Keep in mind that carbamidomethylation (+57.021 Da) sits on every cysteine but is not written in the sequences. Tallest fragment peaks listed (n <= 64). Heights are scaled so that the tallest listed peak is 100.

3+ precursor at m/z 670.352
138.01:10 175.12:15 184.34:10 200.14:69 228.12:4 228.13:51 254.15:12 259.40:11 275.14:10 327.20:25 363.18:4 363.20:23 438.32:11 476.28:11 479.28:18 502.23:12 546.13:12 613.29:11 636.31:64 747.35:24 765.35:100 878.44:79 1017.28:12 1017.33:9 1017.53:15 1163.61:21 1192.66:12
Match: NLVQEYVATLIECLSTR (99%)
PTMs: only the fixed ones | Calculated mass: 2008.0299 Da | Matched intensity: 74% | Bonds covered: 10 of 16 | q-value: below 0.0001 | Protein match: RRM domain-containing protein (PHATRDRAFT_42754, B7FPE9) | Residues: 792-808 | Neutral mass: 2008.034 Da | Residues whose order the peaks leave open: N1-L2, Q4-Y6, A8-L10, S15-T16
Peaks accounted for:
- 175.12: y(1)
- 200.14: a(2)
- 228.13: b(2)
- 327.20: b(3)
- 363.20: y(3)
- 476.28: y(4)
- 636.31: y(5)
- 747.35: b(6)
- 765.35: y(6)
- 878.44: y(7)
- 1163.61: y(10)

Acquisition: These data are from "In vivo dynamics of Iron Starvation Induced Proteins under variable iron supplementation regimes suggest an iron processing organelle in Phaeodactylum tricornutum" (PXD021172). The sample comes from Phaeodactylum tricornutum. Sample details: material: cells. Enzyme used for proteolysis: trypsin. Which instrument? Q Exactive Plus.